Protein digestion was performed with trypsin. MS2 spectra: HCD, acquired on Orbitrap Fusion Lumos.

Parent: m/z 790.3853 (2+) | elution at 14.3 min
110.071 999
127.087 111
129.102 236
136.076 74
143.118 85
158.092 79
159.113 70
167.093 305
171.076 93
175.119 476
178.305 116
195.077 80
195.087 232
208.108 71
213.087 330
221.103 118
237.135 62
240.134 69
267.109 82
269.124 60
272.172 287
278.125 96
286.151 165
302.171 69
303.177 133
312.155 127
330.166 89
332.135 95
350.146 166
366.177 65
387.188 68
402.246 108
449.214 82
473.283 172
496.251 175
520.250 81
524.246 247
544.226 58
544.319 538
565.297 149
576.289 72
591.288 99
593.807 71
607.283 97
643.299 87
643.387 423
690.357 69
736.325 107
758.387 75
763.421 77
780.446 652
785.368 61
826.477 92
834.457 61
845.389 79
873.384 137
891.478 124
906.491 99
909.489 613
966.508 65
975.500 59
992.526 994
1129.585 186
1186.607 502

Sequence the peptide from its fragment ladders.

Precursor m/z 790.3853, charge 2+, neutral mass 1578.756 Da.

Series: y; read from: C-terminus; start: water plus a proton (19.018):
y1 175.119: +156.101 = R
y2 303.177: +128.058 = Q
y3 402.246: +99.069 = V
y4 473.283: +71.037 = A
y5 544.319: +71.036 = A
y6 643.387: +99.068 = V
y7 780.446: +137.059 = H
y8 909.489: +129.043 = E
Going from the last y ion to the whole peptide (MH+): 670.27 = an open gap

Reading the b ions from the N-terminus, with a proton (1.007) as the start:
b ion 330.166: +329.159 = an open gap
b ion 387.188: +57.022 = G
b ion 524.246: +137.058 = H

b 524.246 plus y 909.489 differs from the neutral mass plus two protons by 147.04 = M(+15.99)

Sequence with mass gaps: {329.159}GHM[+15.9949]EHVAAVQR.

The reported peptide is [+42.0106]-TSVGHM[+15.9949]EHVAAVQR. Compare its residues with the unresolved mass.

[+42.0106]-TSV weighs 329.159, for the gap of 329.159.
The peptide's calculated mass is 1578.757 Da.

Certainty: firm, 99%
Annotation:
175.119 y1
303.177 y2
402.246 y3
473.283 y4
544.319 y5
643.387 y6
780.446 y7
909.489 y8
330.166 b3
387.188 b4
524.246 b5
158.092 y1-NH3
286.151 y2-NH3
763.421 y7-NH3
891.478 y8-H2O
992.526 y9-CH4SO
520.250 y9-NH3^2+
1129.585 y10-CH4SO
1186.607 y11-CH4SO
213.087 b2-H2O
312.155 b3-H2O
607.283 b6-CH4SO
736.325 b7-CH4SO
873.384 b8-CH4SO
302.171 a3
496.251 a5
758.387 prec-CH4SO^2+
167.093 int. GH-CO
195.087 int. GH
237.135 int. HV
267.109 int. EH
366.177 int. EHV
110.071 immonium H